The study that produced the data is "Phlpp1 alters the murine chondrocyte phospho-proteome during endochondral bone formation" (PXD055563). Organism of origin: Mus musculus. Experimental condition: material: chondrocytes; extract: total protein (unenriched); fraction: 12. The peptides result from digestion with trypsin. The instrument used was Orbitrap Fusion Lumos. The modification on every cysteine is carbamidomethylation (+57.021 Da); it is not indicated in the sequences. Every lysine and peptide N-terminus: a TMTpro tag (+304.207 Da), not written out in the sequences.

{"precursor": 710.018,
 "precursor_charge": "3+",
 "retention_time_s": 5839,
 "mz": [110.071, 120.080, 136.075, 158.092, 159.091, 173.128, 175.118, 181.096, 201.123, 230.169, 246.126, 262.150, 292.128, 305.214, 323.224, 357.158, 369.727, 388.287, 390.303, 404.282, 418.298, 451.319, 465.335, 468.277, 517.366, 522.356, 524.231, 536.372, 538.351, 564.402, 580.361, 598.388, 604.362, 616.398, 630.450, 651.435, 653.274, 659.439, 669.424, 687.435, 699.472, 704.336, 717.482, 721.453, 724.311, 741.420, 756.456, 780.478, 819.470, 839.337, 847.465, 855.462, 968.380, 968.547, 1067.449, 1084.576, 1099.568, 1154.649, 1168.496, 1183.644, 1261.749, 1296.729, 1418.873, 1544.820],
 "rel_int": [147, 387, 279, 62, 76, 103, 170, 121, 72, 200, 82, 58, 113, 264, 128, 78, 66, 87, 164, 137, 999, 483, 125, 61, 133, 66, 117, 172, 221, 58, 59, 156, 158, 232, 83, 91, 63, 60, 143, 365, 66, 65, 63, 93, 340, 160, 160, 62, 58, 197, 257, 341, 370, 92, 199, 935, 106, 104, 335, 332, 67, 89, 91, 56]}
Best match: IPTACITVEDAEMMSR (near certain, 99%)
PTMs: only the fixed ones
Chemical formula: C82[13C]7H151N21[15N]2O30S3
Theoretical neutral mass: 2127.0335 Da
Cleavages seen: 13 of 15
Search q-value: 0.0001
Protein match: Carboxypeptidase Q (Cpq, Q9WVJ3)
Position in protein: 227-242
Species: Mus musculus
Assigned peaks:
mz,ion
158.092,y1-17
175.118,y1
262.150,y2
305.214,intact tag
390.303,a1
418.298,b1
524.231,y4
598.388,b3-18
616.398,b3
653.274,y5
659.439,a4
669.424,b4-18
687.435,b4
704.336,parent-17(3+)
724.311,y6
819.470,a5
839.337,y7
847.465,b5
968.380,y8
1067.449,y9
1168.496,y10